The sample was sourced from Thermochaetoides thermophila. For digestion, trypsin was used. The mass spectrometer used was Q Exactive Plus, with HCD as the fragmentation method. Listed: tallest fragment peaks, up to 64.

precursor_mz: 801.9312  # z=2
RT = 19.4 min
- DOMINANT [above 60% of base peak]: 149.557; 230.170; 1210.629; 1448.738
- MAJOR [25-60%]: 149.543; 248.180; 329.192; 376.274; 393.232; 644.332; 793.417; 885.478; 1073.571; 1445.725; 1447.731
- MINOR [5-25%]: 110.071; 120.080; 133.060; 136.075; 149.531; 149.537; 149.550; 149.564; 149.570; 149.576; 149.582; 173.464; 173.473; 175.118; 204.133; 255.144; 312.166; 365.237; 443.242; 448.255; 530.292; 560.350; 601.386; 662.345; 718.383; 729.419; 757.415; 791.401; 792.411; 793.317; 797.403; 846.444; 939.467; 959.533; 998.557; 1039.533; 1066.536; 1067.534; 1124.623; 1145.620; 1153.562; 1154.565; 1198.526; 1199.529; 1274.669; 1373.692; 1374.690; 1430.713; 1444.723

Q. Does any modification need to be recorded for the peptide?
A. Yes: a TMT 6/10/11-plex tag on the N-terminus.

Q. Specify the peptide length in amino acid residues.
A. 11 residues in total.

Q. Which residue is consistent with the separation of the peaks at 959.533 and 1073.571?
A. A residue mass of 114.043, that of asparagine (N), matches the observed gap of 114.038.

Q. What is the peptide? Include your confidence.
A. [+229.1629]-YHNIQIFEGPR
P(correct): 0.99

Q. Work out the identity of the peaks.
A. 230.170 whole tag, 1210.629 y10, 329.192 y3, 1073.571 y9, 393.232 b1, 793.417 prec-NH3++, 885.478 b5, 644.332 b3, 443.242 b5++, 846.444 y7, 365.237 a1, 530.292 b2, 1274.669 b8, 175.118 y1, 959.533 y8, 757.415 b4, 110.071 H immonium, 312.166 y3-NH3, 998.557 b6, 136.075 Y immonium, 1145.620 b7, 255.144 y2-NH3, 729.419 a4, 718.383 y6, 120.080 F immonium

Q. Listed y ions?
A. y1, y3, y6, y7, y8, y9 and y10.

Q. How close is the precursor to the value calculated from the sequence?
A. The error is -2.4 ppm relative to the theoretical m/z of 801.9331.